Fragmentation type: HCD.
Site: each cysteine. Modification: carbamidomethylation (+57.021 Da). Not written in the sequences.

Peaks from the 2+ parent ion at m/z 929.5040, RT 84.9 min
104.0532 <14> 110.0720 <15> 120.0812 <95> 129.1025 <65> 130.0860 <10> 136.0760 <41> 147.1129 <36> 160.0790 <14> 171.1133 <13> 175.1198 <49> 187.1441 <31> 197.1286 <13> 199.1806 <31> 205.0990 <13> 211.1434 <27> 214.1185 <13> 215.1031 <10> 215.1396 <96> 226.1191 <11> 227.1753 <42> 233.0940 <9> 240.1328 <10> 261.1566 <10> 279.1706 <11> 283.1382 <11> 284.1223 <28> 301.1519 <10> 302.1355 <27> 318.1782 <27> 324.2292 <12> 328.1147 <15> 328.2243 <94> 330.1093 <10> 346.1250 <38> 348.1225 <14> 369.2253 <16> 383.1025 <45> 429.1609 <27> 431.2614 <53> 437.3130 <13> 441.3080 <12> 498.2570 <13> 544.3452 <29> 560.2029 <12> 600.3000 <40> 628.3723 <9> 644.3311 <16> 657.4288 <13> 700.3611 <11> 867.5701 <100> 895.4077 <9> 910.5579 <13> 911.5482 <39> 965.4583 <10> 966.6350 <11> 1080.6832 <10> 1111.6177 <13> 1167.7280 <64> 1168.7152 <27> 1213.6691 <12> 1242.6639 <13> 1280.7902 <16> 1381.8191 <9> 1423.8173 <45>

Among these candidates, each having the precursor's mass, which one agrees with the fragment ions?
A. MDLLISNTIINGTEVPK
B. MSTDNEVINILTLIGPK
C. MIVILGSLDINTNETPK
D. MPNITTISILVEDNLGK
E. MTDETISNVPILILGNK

Final answer: E, MTDETISNVPILILGNK.

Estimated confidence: firm, 99%
Explained peaks: 867.5701 y8, 129.1025 y1-H2O, 1167.7280 y11, 431.2614 y4, 346.1250 internal TDE, 147.1129 y1, 544.3452 y5, 318.1782 y3, 1280.7902 y12, 328.1147 internal TDE-H2O, 104.0532 M immonium, 348.1225 b3, 657.4288 y6, 437.3130 internal PILI, 205.0990 a2, 560.2029 b5-H2O, 324.2292 internal PIL, 966.6350 y9, 301.1519 y3-NH3, 130.0860 y1-NH3, 330.1093 b3-H2O, 261.1566 y2, 1080.6832 y10, 233.0940 b2, 1381.8191 y13